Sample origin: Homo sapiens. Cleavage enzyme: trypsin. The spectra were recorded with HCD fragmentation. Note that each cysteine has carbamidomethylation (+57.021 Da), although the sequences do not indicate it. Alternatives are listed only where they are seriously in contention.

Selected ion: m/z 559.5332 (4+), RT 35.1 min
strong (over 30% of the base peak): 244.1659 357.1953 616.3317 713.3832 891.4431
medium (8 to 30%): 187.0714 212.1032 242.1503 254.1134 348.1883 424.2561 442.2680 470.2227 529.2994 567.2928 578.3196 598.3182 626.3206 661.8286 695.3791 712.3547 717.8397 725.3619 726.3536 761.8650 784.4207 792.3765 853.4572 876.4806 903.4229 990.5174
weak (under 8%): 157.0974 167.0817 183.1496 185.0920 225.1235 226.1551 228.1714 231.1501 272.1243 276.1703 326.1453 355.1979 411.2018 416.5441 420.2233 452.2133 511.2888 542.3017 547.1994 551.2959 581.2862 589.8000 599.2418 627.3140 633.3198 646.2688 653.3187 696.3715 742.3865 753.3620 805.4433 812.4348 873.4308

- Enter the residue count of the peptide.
  22 amino acid residues.

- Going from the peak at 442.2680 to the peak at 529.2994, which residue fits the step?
  Taking the difference yields 87.0314, in agreement with serine (S), residue mass 87.0320.

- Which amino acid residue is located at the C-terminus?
  It is lysine (K).

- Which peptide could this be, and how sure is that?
  1. KFSGFSAKPNNSGEAPSSPTPK (prob. 0.99)

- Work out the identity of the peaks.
  157.0974 is internal PS-CO, 167.0817 is internal PS-H2O, 185.0920 is internal PS, 187.0714 is internal GE, 212.1032 is internal PN, 226.1551 is y(2)-H2O, 244.1659 is y(2), 254.1134 is internal PSS-H2O, 272.1243 is internal PSS, 276.1703 is b(2), 326.1453 is internal PNN, 348.1883 is y(7)-H2O^2, 357.1953 is y(7)^2, 420.2233 is b(4), 424.2561 is y(4)-H2O, 442.2680 is y(4), 470.2227 is internal PSSPT, 511.2888 is y(5)-H2O, 529.2994 is y(5), 567.2928 is b(5), 581.2862 is b(11)-NH3^2, 589.8000 is b(11)^2, 598.3182 is y(6)-H2O, 599.2418 is internal PNNSGE, 616.3317 is y(6), 633.3198 is b(12)^2, 653.3187 is b(13)-NH3^2, 661.8286 is b(13)^2, 695.3791 is y(7)-H2O, 713.3832 is y(7), 717.8397 is b(14)-NH3^2, 725.3619 is b(7), 726.3536 is b(14)^2, 753.3620 is b(15)-NH3^2, 761.8650 is b(15)^2, 784.4207 is y(8), 853.4572 is b(8)